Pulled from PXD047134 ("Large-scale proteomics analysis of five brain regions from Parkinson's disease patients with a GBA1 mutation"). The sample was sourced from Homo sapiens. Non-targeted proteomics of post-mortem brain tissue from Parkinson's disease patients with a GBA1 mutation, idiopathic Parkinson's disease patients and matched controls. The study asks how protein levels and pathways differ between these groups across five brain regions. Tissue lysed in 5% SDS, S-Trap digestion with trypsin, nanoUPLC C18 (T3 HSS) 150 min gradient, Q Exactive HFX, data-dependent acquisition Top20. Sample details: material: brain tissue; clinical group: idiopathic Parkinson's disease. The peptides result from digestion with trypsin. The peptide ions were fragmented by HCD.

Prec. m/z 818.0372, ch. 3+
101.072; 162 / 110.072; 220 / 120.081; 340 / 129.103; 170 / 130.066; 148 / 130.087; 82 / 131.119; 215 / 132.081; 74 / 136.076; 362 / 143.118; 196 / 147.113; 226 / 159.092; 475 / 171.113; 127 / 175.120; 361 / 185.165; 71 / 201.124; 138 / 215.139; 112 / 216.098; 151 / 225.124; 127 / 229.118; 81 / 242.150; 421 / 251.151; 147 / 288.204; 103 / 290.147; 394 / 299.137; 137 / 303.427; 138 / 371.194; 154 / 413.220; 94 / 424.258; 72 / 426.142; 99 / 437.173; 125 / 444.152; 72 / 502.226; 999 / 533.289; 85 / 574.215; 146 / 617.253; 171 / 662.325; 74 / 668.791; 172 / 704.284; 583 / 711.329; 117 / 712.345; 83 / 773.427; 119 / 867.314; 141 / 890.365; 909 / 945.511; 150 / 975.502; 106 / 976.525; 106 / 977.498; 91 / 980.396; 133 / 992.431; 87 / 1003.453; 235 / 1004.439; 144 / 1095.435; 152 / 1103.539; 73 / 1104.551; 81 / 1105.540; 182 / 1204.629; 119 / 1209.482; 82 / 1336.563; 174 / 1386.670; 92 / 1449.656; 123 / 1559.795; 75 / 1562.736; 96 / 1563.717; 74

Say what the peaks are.
175.120: y1 +R, 290.147: y2 +D, 502.226: y4 +PD, 617.253: y5 +D, 704.284: y6 +S, 890.365: y7 +W, 1003.453: y8 +L, 242.150: b2 +LQ, 371.194: b3 +E, 1336.563: b12, 668.791: b12^2+, 1449.656: b13 +L, 1562.736: b14 +L, 437.173: y7-17^2+, 225.124: b2-17, 201.124: int EV-28, 229.118: int EV, 101.072: imm. Q, 110.072: imm. H, 159.092: imm. W

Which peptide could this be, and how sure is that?
LQEVPHEGPMCDLLWSDPDDR
Certainty: 99%

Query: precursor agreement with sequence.
Theoretical m/z 818.0351; mass error +2.6 ppm.

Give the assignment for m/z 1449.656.
m/z: 1449.656 | Ion: b13 | Description: the first 13 residues (LQEVPHEGPMCDL), charge 1+

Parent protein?
Serine/threonine-protein phosphatase 2A catalytic subunit alpha isoform (PPP2CA, P67775), residues 186 to 206 (shared; other genes: 1).

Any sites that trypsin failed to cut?
No, none.